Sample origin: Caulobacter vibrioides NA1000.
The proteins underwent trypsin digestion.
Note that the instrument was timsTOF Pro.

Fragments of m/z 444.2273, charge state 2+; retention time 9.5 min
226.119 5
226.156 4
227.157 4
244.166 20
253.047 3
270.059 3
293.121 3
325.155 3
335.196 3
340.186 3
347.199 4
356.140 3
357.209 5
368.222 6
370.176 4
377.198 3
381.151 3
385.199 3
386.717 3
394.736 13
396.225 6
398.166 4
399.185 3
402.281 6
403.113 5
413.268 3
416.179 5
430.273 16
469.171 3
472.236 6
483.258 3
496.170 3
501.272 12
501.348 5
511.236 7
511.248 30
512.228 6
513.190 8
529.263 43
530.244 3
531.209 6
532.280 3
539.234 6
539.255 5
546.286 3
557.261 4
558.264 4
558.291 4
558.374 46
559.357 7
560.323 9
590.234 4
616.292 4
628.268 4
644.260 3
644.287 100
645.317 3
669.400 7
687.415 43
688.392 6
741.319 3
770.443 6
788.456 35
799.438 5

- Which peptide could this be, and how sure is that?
  #1 DGDKLDPK (90%)

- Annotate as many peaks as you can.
  y2-H2O at 226.156, y2 at 244.166, y7 2+ at 386.717, b4-H2O at 398.166, b4 at 416.179, b5-H2O at 511.248, b5 at 529.263, a6 at 616.292, b6 at 644.287

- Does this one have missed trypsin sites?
  1, located after K4.

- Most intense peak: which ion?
  The peak at m/z 644.287 is assigned to b6, which represents the first 6 residues (DGDKLD), charge 1+.

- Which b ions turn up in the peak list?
  b4, b5 and b6.